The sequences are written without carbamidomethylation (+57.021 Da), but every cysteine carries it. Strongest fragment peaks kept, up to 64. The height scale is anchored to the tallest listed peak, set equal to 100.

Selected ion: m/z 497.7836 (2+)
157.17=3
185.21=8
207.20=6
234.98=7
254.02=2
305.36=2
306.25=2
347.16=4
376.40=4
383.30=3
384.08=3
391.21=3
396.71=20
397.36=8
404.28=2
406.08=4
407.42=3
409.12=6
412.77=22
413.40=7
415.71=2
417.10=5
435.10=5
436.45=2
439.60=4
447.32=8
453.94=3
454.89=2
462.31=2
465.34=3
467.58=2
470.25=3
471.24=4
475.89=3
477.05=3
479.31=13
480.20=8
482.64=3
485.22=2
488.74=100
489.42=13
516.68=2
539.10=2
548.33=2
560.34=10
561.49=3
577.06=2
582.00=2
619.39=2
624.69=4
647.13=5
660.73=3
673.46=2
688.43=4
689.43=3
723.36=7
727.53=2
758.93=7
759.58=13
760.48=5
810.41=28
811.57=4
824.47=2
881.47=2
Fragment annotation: 157.17 [a2], 185.21 [b2], 305.36 [y3], 376.40 [y4], 396.71 [y8-H2O++], 435.10 [b4], 447.32 [y5], 488.74 [prec-H2O++], 548.33 [b5], 560.34 [y6], 561.49 [y6 isotope], 619.39 [b6], 723.36 [y7], 810.41 [y8], 811.57 [y8 isotope]
Putative peptide: IASYLAAASK (firm)
Modifications: none; Chemical formula: C45H75N11O14; Calculated mass: 993.5495 Da; Error: +3.2 ppm; Source protein: 26S proteasome regulatory non-ATPase subunit (Tb03.5L5.730, Q580S3); Location: 221-230; Precursor neutral mass: 993.553 Da

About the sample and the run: The sample comes from Trypanosoma brucei. Proteolysis: trypsin. Instrument = LTQ Orbitrap; fragmentation = CID. The fragment scans are low resolution (about ±0.5 m/z).